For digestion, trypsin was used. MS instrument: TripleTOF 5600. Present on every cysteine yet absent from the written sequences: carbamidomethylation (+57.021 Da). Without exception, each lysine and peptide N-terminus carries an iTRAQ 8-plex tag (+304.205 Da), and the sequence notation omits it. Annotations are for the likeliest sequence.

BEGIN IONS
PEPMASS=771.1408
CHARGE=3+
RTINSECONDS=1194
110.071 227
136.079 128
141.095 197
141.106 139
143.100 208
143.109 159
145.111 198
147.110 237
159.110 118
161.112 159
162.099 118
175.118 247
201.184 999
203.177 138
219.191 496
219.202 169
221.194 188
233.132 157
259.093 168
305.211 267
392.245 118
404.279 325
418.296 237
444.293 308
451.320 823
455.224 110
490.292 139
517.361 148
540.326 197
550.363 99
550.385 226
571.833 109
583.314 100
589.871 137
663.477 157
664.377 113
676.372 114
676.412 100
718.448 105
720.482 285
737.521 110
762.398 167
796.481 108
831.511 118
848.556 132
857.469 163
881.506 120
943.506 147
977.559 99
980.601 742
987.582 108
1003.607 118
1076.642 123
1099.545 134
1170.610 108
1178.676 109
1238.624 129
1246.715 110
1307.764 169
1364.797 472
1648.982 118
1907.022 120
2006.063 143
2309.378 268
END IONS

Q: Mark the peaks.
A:
305.211: whole tag
451.320: y1
550.385: y2
589.871: b5 2+
663.477: y3
720.482: y4
737.521: b1
796.481: b9 2+
831.511: y5-NH3
848.556: y5
881.506: b11 2+
980.601: b3
1307.764: b6
1364.797: b7

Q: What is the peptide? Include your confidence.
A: KQDVVEGVQGIVK (99%)

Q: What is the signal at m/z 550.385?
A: That's y2 at m/z 550.385, in other words the last 2 residues (VK), charge 1+.

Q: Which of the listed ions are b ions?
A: b1, b3, b5, b6, b7, b9 and b11.

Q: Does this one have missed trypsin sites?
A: 1, located after K1.